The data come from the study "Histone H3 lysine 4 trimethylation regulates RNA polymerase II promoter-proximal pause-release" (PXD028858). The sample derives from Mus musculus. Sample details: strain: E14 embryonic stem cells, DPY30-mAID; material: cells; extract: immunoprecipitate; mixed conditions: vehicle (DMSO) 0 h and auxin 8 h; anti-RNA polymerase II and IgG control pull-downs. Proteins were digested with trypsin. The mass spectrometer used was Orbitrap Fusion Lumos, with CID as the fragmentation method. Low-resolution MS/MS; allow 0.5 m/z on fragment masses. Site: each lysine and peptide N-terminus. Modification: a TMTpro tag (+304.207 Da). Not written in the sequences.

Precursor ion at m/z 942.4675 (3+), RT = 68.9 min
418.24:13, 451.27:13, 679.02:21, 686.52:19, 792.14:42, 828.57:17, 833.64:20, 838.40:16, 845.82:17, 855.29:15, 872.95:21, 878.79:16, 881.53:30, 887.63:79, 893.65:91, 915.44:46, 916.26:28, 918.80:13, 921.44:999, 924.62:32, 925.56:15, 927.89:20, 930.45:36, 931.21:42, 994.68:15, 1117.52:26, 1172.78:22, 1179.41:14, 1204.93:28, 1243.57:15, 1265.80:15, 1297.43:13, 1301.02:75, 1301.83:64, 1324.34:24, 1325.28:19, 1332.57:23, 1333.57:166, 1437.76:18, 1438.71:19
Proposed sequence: IYQEEEM[+15.9949]PESGAGSEFNRK
Estimated probability: 0.90
PTMs: oxidation on M7
Molecular formula: C109[13C]14H191N27[15N]4O42S
Theoretical neutral mass: 2824.3835 Da
Precursor mass error: -1.0 ppm
Cleavages seen: 3 of 18
Protein: General transcription factor IIF subunit 1 (Gtf2f1, Q3THK3)
Protein positions: 56-74
Order not fixed by the main ion series: Y2-M7, P8-E9, S10-K19
Ions assigned: {"921.44": "y(14)-H2O²⁺ or y(14)-NH3²⁺", "792.14": "y(12)²⁺", "1204.93": "y(18)²⁺", "679.02": "y(10)²⁺"}